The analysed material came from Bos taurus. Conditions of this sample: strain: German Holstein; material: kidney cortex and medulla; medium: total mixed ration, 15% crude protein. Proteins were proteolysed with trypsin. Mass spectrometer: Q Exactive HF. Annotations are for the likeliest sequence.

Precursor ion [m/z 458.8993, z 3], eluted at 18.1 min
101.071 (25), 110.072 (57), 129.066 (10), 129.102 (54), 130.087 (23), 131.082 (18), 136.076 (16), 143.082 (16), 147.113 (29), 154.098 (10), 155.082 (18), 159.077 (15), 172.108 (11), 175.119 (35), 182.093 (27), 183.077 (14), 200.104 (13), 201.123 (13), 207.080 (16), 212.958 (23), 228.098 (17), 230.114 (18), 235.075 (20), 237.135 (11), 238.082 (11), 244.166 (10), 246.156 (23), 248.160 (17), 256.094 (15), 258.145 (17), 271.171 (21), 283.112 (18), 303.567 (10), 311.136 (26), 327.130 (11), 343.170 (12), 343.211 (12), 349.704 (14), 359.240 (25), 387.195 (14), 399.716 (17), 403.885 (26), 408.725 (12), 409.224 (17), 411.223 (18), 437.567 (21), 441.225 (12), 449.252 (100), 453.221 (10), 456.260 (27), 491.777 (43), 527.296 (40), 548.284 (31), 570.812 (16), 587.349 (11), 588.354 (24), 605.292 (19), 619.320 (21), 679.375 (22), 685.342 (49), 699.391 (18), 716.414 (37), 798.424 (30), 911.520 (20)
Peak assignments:
* 147.113 = y1 +K
* 248.160 = y2 +T
* 411.223 = y3 +Y
* 548.284 = y4 +H
* 685.342 = y5 +H
* 798.424 = y6 +I
* 399.716 = y6++
* 456.260 = y7++ +L
* 491.777 = y8++ +A
* 527.296 = y9++ +A
* 570.812 = y10++ +S
* 235.075 = b2 +M(+15.99)S
* 129.102 = y1-H2O
* 130.087 = y1-NH3
* 207.080 = a2
* 437.567 = prec-CH4SO+++
* 453.221 = prec-NH3+++
* 230.114 = internal-SAA
* 110.072 = imm(H)
* 136.076 = imm(Y)
Possible sequences:
- M(+15.99)SSAALIHHYTK (99%)
Mods: oxidation on M1
Molecular formula: C60H95N17O18S
Calculated mass: 1373.6762 Da
Mass error: -0.1 ppm
Intensity explained: 39%
Precursor neutral mass: 1373.676 Da
Residues whose order the peaks leave open: M1-S2